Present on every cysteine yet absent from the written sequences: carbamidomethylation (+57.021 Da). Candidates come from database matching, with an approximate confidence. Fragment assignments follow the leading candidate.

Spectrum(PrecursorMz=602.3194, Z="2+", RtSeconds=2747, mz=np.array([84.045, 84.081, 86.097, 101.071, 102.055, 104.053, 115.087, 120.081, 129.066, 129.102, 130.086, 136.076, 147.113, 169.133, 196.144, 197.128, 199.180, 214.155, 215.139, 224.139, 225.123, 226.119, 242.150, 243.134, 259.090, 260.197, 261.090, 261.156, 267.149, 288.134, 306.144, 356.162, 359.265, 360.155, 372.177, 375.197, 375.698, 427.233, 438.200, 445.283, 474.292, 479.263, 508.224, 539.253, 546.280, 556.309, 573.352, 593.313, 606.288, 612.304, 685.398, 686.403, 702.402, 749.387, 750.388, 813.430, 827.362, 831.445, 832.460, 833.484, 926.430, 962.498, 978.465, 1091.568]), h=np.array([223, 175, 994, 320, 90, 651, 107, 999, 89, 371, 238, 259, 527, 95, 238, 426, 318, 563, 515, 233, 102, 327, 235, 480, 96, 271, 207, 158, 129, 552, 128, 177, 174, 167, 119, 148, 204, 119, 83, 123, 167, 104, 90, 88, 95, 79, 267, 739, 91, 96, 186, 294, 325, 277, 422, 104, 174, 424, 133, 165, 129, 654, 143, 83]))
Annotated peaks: 147.11 is y1 +K, 260.20 is y2 +L, 359.27 is y3 +V, 474.29 is y4 +D, 702.40 is y6 +EV, 831.45 is y7 +E, 242.15 is b2 +QL, 129.10 is y1-18, 130.09 is y1-17, 813.43 is y7-18, 224.14 is b2-18, 225.12 is b2-17, 356.16 is b3-17, 827.36 is b7-18, 926.43 is b8-18, 101.07 is a1, 214.16 is a2, 593.31 is prec-18^2, 259.09 is int(EE), 261.09 is int(ME), 84.05 is imm(E-18), 84.08 is imm(K-17), 86.10 is imm(L/I), 102.06 is imm(E), 104.05 is imm(M)
Proposed peptide: QLMEEVDVLK
Chance of being right: 99%
Precursor error: +2.1 ppm; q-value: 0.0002; From protein: BRO1 domain-containing protein (PSYICH_LOCUS7960, A0A9P0CPY3); Location: 389-398; Measured neutral mass: 1202.624 Da
Probably mixed in: GTFFPLTGM(+15.99)SK [z=2] - 306.14 is b3, 438.20 is y4, 539.25 is y5, 749.39 is y7

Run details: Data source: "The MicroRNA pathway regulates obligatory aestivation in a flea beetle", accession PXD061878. Sample from Psylliodes chrysocephalus. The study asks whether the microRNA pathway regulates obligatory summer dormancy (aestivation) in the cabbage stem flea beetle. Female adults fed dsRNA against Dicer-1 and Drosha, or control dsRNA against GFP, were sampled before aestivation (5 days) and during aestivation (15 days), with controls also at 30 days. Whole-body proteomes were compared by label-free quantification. Protease used: trypsin. The instrument in this experiment was Q Exactive; ions were fragmented by HCD.